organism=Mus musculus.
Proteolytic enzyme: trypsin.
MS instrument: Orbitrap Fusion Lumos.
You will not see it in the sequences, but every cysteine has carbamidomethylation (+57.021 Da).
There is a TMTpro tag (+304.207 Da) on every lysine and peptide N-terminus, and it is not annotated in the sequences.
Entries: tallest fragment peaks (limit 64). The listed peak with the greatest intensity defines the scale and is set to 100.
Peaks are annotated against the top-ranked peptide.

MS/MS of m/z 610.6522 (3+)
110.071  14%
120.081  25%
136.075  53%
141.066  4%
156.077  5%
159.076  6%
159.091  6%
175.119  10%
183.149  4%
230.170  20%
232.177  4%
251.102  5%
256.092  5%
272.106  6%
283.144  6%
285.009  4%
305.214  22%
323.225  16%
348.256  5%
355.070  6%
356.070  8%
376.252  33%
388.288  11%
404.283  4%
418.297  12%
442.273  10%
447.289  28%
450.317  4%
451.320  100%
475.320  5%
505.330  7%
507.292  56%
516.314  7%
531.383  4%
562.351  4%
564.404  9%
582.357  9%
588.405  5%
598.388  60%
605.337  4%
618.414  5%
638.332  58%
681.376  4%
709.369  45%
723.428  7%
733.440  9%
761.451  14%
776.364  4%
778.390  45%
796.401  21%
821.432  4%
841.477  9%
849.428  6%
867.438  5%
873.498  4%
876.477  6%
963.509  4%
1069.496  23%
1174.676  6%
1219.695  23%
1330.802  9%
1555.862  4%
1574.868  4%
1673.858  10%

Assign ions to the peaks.
120.08 → immonium F
136.08 → immonium Y
141.07 → AS-H2O internal
159.08 → AS internal
305.21 → whole tag
348.26 → a1
376.25 → b1
451.32 → y1
507.29 → b2
598.39 → y2
638.33 → b3
681.38 → a4
709.37 → b4
761.45 → y3
778.39 → b5-H2O
796.40 → b5
849.43 → b6-H2O
867.44 → b6
876.48 → y4
963.51 → y5
1069.50 → b8

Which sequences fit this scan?
AMMASASDYFK (99%)

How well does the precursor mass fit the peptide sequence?
The expected m/z is 610.6522, making the error -0.1 ppm.